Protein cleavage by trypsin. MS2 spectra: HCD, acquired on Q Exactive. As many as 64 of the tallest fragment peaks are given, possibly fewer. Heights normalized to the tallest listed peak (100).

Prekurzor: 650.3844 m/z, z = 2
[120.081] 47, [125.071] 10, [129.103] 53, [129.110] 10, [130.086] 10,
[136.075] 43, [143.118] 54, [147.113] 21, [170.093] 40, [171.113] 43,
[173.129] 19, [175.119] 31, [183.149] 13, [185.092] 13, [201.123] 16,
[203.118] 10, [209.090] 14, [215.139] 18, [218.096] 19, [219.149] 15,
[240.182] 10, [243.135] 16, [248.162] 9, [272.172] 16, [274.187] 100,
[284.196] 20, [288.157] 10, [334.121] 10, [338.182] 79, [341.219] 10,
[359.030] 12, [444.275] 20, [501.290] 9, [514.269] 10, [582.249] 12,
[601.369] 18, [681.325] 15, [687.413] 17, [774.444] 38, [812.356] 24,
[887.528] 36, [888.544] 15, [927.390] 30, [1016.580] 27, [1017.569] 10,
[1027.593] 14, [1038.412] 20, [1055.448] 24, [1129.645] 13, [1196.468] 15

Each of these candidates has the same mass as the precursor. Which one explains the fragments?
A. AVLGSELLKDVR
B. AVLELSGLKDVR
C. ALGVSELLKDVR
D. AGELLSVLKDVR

Best fit: B
Matches (b and y ions) = 7 for A, 9 for B, 3 for C and 2 for D.

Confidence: 99%
Ions assigned: 274.19 -> y(2), 143.12 -> a(2), 171.11 -> b(2), 774.44 -> y(7), 887.53 -> y(8), 175.12 -> y(1), 1016.58 -> y(9), 284.20 -> b(3), 687.41 -> y(6), 1129.65 -> y(10)